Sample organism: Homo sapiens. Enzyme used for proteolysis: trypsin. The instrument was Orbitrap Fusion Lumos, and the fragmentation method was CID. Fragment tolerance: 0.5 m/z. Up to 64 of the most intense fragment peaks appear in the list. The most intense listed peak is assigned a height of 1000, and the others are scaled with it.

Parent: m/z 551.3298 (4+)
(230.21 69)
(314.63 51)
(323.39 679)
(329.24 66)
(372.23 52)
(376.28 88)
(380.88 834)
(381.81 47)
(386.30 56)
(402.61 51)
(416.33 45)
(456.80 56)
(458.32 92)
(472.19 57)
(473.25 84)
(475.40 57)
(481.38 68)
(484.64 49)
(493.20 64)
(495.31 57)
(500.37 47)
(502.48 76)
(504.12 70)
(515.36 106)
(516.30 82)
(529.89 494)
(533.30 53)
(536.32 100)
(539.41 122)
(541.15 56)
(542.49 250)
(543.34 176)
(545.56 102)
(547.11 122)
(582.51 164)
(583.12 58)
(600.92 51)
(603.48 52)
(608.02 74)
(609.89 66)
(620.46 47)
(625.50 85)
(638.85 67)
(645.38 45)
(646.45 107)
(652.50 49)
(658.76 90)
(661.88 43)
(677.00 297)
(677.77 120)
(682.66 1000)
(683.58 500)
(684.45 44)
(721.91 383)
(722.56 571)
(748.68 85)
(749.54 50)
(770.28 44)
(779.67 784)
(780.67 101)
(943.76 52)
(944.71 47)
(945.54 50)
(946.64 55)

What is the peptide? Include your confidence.
[+229.1629]-VEGIK[+229.1629]DNLDDIK[+229.1629]R (confidence 0.85) / something else (confidence 0.15)

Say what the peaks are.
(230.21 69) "?"
(314.63 51) "?"
(323.39 679) "y3^2"
(329.24 66) "b1"
(372.23 52) "?"
(376.28 88) "?"
(380.88 834) "y4^2"
(381.81 47) "?"
(386.30 56) "?"
(402.61 51) "?"
(416.33 45) "?"
(456.80 56) "?"
(458.32 92) "b2"
(472.19 57) "?"
(473.25 84) "?"
(475.40 57) "?"
(481.38 68) "?"
(484.64 49) "?"
(493.20 64) "?"
(495.31 57) "?"
(500.37 47) "?"
(502.48 76) "?"
(504.12 70) "?"
(515.36 106) "b3 or y2-NH3"
(516.30 82) "?"
(529.89 494) "?"
(533.30 53) "?"
(536.32 100) "?"
(539.41 122) "?"
(541.15 56) "?"
(542.49 250) "?"
(543.34 176) "?"
(545.56 102) "?"
(547.11 122) "prec-H2O^4"
(582.51 164) "y11^3"
(583.12 58) "?"
(600.92 51) "?"
(603.48 52) "?"
(608.02 74) "b7^2"
(609.89 66) "?"
(620.46 47) "?"
(625.50 85) "y12^3"
(638.85 67) "?"
(645.38 45) "y3"
(646.45 107) "?"
(652.50 49) "?"
(658.76 90) "?"
(661.88 43) "?"
(677.00 297) "b12^3"
(677.77 120) "?"
(682.66 1000) "?"
(683.58 500) "?"
(684.45 44) "?"
(721.91 383) "b9^2"
(722.56 571) "?"
(748.68 85) "?"
(749.54 50) "?"
(770.28 44) "?"
(779.67 784) "b10^2"
(780.67 101) "?"
(943.76 52) "?"
(944.71 47) "?"
(945.54 50) "?"
(946.64 55) "?"

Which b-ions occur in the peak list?
b1, b2, b7, b9, b10 and b12.

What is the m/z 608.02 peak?
The ion b7^2 gives the peak at m/z 608.02; it corresponds to the first 7 residues (VEGIKDN), charge 2+.